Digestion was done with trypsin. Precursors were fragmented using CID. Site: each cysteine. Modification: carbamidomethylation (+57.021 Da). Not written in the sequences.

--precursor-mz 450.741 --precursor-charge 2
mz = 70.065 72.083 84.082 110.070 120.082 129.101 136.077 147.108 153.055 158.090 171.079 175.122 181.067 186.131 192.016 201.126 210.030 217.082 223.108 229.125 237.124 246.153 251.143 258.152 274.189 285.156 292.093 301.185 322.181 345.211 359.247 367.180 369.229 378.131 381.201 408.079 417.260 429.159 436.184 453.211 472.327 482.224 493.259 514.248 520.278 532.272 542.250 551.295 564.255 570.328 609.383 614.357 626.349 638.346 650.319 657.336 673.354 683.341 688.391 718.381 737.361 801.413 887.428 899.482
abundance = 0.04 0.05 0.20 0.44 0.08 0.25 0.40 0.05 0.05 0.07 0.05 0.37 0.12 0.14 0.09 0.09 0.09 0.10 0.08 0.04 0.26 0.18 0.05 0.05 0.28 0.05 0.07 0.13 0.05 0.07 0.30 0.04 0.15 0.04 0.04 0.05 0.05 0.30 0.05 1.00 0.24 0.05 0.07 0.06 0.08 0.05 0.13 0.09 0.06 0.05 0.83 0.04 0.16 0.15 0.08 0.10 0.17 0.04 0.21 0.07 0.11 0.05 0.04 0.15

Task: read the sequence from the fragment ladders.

The precursor, m/z 450.741 with charge state 2+, has neutral mass 899.467 Da.

y ions, from the C-terminus, starting at water plus a proton (19.018):
y1 175.122: +156.104 = R
y2 246.153: +71.031 = A
y3 359.247: +113.094 = L/I
y4 472.327: +113.080 = L/I
y5 609.383: +137.056 = H
Delta mass, final y ion to intact peptide (MH+): 291.09 = a stretch that the mass alone does not identify

From the N-terminus, the b series, with one proton (1.007) as its origin:
b2 292.093: +291.086 = a gap (could be C(+57.02) + M, in either order)
b3 429.159: +137.066 = H
b4 542.250: +113.091 = L/I
Gap from the last b ion to MH+ - H2O: 340.21 = a stretch that the mass alone does not identify

Putting the steps together: <gap 291.086>HLLAR. This is not a full sequence. L stands for leucine or isoleucine, which have the same mass.

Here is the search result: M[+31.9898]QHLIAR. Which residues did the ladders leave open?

The gap of 291.086 is M[+31.9898]Q, calculated 291.089.
The whole peptide comes to 899.465 Da, against 899.467 measured.

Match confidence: 90%
Matched peaks:
y1	175.122
y2	246.153
y3	359.247
y4	472.327
y5	609.383
y6++	369.229
b2	292.093
b3	429.159
b4	542.250
y1-NH3	158.090
a4	514.248
imm H	110.070